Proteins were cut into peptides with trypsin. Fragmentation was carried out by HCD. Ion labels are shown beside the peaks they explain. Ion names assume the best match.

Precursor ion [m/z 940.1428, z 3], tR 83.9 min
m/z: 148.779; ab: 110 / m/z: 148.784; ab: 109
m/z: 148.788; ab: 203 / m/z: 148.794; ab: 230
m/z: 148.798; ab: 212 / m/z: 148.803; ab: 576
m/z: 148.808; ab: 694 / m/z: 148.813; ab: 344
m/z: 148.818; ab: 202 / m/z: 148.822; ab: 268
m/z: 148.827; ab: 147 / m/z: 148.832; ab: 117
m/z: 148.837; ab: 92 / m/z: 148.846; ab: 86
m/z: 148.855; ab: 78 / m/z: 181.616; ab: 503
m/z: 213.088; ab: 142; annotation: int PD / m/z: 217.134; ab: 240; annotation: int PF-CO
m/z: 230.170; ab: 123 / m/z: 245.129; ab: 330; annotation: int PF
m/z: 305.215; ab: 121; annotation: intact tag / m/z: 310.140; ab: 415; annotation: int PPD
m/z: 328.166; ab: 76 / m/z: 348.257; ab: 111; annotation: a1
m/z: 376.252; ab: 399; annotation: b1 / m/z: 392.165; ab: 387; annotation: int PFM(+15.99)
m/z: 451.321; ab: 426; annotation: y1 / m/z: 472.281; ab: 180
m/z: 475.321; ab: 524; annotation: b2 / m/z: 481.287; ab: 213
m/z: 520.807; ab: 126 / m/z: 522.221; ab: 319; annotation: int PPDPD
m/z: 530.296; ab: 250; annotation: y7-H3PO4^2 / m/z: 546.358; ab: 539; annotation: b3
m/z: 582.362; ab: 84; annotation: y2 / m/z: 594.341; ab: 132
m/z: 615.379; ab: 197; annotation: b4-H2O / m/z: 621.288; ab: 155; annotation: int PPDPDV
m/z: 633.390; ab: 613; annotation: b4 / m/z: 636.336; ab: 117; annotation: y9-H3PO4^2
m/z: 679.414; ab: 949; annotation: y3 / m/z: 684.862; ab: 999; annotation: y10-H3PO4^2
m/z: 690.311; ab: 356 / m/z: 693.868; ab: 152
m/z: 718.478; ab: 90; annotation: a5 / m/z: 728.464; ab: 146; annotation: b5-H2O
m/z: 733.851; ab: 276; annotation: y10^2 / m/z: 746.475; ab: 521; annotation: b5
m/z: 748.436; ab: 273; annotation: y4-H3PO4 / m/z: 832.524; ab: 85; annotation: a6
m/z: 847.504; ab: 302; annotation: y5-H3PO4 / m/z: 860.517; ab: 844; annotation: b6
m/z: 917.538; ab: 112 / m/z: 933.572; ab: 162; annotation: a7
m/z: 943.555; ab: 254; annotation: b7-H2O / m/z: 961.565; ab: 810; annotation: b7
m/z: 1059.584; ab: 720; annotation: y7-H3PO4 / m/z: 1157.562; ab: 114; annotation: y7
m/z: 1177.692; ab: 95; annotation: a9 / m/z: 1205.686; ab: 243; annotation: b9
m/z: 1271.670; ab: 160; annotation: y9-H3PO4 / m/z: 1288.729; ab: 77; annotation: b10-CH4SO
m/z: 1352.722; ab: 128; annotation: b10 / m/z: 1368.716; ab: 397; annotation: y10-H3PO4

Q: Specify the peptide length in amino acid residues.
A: It has 20 residues.

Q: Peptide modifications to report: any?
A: The answer is yes: a TMTpro tag on the N-terminus, oxidation on M10, phosphorylation on S17 and a TMTpro tag on K20.

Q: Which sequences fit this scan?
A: (+304.21)-AVASLNTPFM(+15.99)PPDPDVS(+79.97)PMK(+304.21) (99%)

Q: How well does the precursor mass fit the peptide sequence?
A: The calculated m/z equals 940.1399; accordingly, the error equals +3.1 ppm.

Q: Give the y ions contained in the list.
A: y1, y2, y3, y7 and y10.